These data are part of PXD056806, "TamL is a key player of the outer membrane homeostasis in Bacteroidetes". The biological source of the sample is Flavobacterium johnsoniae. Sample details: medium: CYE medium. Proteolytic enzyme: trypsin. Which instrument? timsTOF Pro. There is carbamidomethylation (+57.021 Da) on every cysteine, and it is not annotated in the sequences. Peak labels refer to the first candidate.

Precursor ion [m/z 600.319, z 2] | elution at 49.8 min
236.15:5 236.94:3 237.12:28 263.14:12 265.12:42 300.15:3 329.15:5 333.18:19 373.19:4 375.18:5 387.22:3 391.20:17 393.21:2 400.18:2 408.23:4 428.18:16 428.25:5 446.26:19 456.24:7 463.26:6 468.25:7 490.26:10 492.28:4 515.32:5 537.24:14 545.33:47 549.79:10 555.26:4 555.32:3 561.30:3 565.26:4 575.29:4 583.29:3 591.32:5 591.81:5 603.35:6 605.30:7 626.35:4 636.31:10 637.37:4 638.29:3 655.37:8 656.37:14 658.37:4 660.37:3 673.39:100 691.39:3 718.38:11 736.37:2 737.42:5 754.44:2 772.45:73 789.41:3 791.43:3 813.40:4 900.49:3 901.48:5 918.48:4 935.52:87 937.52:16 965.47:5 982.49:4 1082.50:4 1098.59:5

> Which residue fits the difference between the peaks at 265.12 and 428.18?
gap=163.06; residue=tyrosine (Y); residue mass=163.06

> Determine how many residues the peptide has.
10 amino acid residues.

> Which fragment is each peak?
333.18 is y3; 446.26 is y4; 545.33 is y5; 673.39 is y6; 772.45 is y7; 935.52 is y8; 468.25 is y8^2; 1098.59 is y9; 549.79 is y9^2; 265.12 is b2; 428.18 is b3; 982.49 is b8; 428.25 is y4-H2O; 655.37 is y6-H2O; 656.37 is y6-NH3; 754.44 is y7-H2O; 918.48 is y8-NH3; 638.29 is b5-NH3; 736.37 is b6-H2O; 965.47 is b8-NH3; 237.12 is a2; 400.18 is a3; 591.32 is precursor-H2O^2; 591.81 is precursor-NH3^2; 263.14 is internal YV; 300.15 is internal IDA; 391.20 is internal YVQ; 456.24 is internal QVID; 490.26 is internal YVQV

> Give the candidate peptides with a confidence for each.
TYYVQVIDAK, 99%

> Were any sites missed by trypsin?
Zero.

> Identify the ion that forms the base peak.
The peak at m/z 673.39 is the ion y6, which here means the last 6 residues (QVIDAK), charge 1+.

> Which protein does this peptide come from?
Chromosome partitioning protein ParA (BKM63_22040, A0A1J7CIU8), residues 217 to 226; it is shared, with other genes numbering 1.